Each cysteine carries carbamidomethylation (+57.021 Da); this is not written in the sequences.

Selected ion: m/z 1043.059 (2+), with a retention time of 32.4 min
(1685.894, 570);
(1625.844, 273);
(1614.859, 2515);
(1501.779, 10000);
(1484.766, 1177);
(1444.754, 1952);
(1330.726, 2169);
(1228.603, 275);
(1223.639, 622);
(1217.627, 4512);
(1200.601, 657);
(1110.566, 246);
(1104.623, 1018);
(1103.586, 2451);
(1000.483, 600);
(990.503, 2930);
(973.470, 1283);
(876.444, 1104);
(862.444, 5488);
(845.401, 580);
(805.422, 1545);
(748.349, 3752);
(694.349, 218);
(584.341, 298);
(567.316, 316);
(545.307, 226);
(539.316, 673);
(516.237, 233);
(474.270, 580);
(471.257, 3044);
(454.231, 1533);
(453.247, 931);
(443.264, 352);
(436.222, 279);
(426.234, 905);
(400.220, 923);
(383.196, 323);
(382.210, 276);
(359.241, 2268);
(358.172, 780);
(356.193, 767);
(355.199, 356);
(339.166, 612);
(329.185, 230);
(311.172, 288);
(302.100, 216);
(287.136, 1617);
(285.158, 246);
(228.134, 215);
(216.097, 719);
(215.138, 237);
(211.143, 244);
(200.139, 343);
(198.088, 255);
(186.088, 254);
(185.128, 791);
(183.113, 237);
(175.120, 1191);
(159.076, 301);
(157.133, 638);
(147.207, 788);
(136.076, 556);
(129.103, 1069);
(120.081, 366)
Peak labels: y1 = 175.120, y3 = 359.241, y4 = 474.270, y5 = 545.307, y7 = 805.422, y8 = 862.444, y9 = 990.503, y10 = 1103.586, y11 = 1217.627, y12 = 1330.726, y13 = 1444.754, y14 = 1501.779, y15 = 1614.859, y16 = 1685.894, b2 = 185.128, b4 = 400.220, b5 = 471.257, b6 = 584.341, y9-17 = 973.470, y11-17 = 1200.601, y14-17 = 1484.766, b4-18 = 382.210, b4-17 = 383.196, b5-18 = 453.247, b5-17 = 454.231, b6-17 = 567.316, a2 = 157.133, a5 = 443.264, internal-NA = 186.088, internal-TN-18 = 198.088, internal-NL-28 = 200.139, internal-LT = 215.138, internal-TN = 216.097, internal-NL = 228.134, internal-IGN = 285.158, internal-TNA = 287.136, internal-LTN-18 = 311.172, internal-LTN = 329.185, internal-NLQ = 356.193, imm. Y = 136.076
Proposed peptide: ALTNAIGNLNLQGPYADALR [almost certain, 99%]
Modifications: none
Formula: C91H149N27O29
Explained intensity: 78%
Bond coverage: 15 of 19
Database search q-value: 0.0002
Observed mass: 2084.103 Da
Residues the ladder does not order: A1-L2, T3-N4, P14-Y15, A18-L19

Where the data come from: This one is from Arabidopsis thaliana. The study profiles proteins interacting with the receptor kinase FERONIA in Arabidopsis using pupylation-based proximity tagging (PUP-IT) with FLAG-PupE enrichment. Protoplasts transiently expressing FER-PafA (or PafA alone) and seedlings or flowers of an estradiol-inducible PUP-IT FER transgenic line (estradiol versus DMSO) were analysed in triplicate. Sample conditions: strain: Col-0; extract: anti-FLAG immunoprecipitation of pupylated proteins. Digested with trypsin. The measurements used Orbitrap Fusion Lumos as the mass spectrometer and HCD for fragmentation.